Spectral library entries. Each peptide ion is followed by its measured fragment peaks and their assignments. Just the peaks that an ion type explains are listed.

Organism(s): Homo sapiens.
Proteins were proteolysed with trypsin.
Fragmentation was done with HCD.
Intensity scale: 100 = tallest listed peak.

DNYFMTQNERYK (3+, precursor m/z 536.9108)
(101.0715 11) "immonium Q"; (104.0535 22) "immonium M"; (120.0812 75) "immonium F"
(129.1026 48) "y1-H2O"; (130.0866 28) "y1-NH3"; (136.0760 100) "immonium Y"
(147.1131 39) "y1"; (202.0826 17) "a2"; (205.1003 12) "int(MT-CO)"
(212.0669 22) "b2-H2O"; (213.0511 30) "b2-NH3"; (230.0776 70) "b2"
(233.0941 13) "int(MT)"; (283.1443 44) "int(YF-CO)"; (311.1396 21) "int(YF)"
(410.7024 15) "y6-NH3++"; (466.2790 14) "y3"; (469.7393 62) "y7++"
(526.2543 12) "y8-H2O++"; (535.2593 80) "y8++"; (595.3193 11) "y4"
(608.7925 41) "y9++"; (690.3250 20) "y10++"; (709.3639 41) "y5"
(820.3962 11) "y6-NH3"; (837.4235 30) "y6"; (938.4699 52) "y7"
(1069.5093 17) "y8"
Probability: 0.99

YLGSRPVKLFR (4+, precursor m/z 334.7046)
(120.0816 62) "immonium F"; (136.0764 100) "immonium Y"; (175.1200 19) "y1"
(233.1660 11) "int(LF-CO)"; (249.1609 13) "a2"; (261.1629 7) "int(LF)"
(301.1631 10) "int(GSR)"; (322.1888 18) "y2"; (353.8867 15) "y9+++"
(435.2733 27) "y3"; (501.8171 8) "y8++"; (521.8137 8) "y9-NH3++"
(530.3273 72) "y9++"; (563.3709 7) "y4"
Probability: 0.99

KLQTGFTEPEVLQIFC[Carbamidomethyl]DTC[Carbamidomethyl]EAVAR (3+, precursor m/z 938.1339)
(101.0719 15) "immonium Q"; (120.0816 38) "immonium F"; (175.1200 17) "y1"
(227.1037 24) "int(EP)"; (242.1511 27) "int(LQ)"; (246.1574 35) "y2"
(326.1732 17) "int(PEV)"; (345.2261 13) "y3"; (416.2634 13) "y4"
(541.2268 8) "y9++"; (545.3065 9) "y5"; (566.2911 11) "b10++"
(567.3134 13) "int(PEVLQ)"; (607.3157 7) "b11-NH3++"; (614.7617 11) "y10++"
(615.8289 19) "b11++"; (672.3718 12) "b12++"; (675.3883 10) "b6"
(705.3384 15) "y6"; (736.4031 10) "b13++"; (776.4371 8) "b7"
(792.9446 7) "b14++"; (806.3847 25) "y7"; (905.4771 45) "b8"
(921.4127 37) "y8"; (1081.4453 62) "y9"; (1131.5747 35) "b10"
(1228.5153 100) "y10"; (1341.6012 33) "y11"; (1469.6611 15) "y12"
Probability: 0.99

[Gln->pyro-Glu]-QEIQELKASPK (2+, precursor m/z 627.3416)
(129.1028 48) "y1-H2O"; (147.1135 19) "y1"; (226.1556 23) "y2-H2O"
(241.0819 18) "b2"; (242.1504 26) "int(IQ)"; (244.1662 100) "y2"
(258.1090 39) "int(QE)"; (326.1710 21) "a3"; (331.1992 48) "y3"
(354.1674 43) "b3"; (371.1940 39) "int(EIQ)"; (402.2353 40) "y4"
(441.7580 18) "y8-H2O++"; (442.2503 38) "y8-NH3++"; (450.7626 20) "y8++"
(482.2260 42) "b4"; (507.3056 37) "y9++"; (530.3312 58) "y5"
(611.2703 60) "b5"; (618.3372 44) "precursor-H2O++"; (643.4161 73) "y6"
(724.3526 16) "b6"; (772.4594 78) "y7"; (883.4940 26) "y8-NH3"
(900.5171 55) "y8"; (923.4875 21) "b8"; (992.5025 19) "b9-H2O"
(1010.5235 35) "b9"
Probability: 0.99